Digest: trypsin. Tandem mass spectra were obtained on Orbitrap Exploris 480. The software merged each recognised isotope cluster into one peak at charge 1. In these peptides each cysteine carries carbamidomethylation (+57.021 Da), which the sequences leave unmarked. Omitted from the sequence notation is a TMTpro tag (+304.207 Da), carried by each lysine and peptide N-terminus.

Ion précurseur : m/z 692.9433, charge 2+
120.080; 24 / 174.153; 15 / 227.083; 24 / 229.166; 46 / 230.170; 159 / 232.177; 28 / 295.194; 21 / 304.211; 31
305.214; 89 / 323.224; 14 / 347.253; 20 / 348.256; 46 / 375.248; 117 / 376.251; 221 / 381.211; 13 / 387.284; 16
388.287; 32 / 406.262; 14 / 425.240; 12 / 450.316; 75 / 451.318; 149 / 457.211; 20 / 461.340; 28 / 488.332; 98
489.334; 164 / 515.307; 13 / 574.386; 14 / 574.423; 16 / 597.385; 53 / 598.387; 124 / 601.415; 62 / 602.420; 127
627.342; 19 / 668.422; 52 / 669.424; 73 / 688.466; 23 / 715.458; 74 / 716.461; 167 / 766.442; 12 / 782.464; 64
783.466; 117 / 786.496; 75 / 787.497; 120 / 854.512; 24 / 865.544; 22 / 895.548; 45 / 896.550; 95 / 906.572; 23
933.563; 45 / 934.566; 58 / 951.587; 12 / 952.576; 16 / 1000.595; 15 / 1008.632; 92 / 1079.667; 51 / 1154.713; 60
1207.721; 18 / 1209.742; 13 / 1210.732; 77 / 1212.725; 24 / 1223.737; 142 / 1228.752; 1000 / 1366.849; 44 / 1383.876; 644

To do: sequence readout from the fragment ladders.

Precursor: m/z 692.9433; charge: 2+; neutral mass: 1383.872 Da.

y ions: C-terminus first, starting mass water plus a proton (19.018):
y1 451.318: +432.300 = K(+304.21)
y2 598.387: +147.069 = F
y3 669.424: +71.037 = A
y4 783.466: +114.042 = N
y5 896.550: +113.084 = L/I
From the last y ion up to MH+: 488.33 = possibly A + L/I, after taking off the terminal +304.21 (order not shown)

b fragments, read from the N-terminus, starting with one proton (1.007):
b1 376.251: +375.244 = A with the terminal +304.21
b2 489.334: +113.083 = L/I
b3 602.420: +113.086 = L/I
b4 716.461: +114.041 = N
b5 787.497: +71.036 = A
b6 934.566: +147.069 = F
Delta mass, final b ion to full peptide (MH+ minus water): 432.30 = K(+304.21)

We match the spectrum to ALLNAFK, calculated mass 1383.874 Da. The mass differences alone cannot distinguish L from I.

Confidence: 0.90
Alternatives: ALINAFK (0.10)
Peak annotations under the best match: 120.080 imm F, 305.214 whole tag, 348.256 a1, 376.251 b1, 451.318 y1, 461.340 a2, 489.334 b2, 574.423 a3, 598.387 y2, 602.420 b3, 669.424 y3, 688.466 a4, 716.461 b4, 766.442 y4-NH3, 783.466 y4, 787.497 b5, 896.550 y5, 906.572 a6, 934.566 b6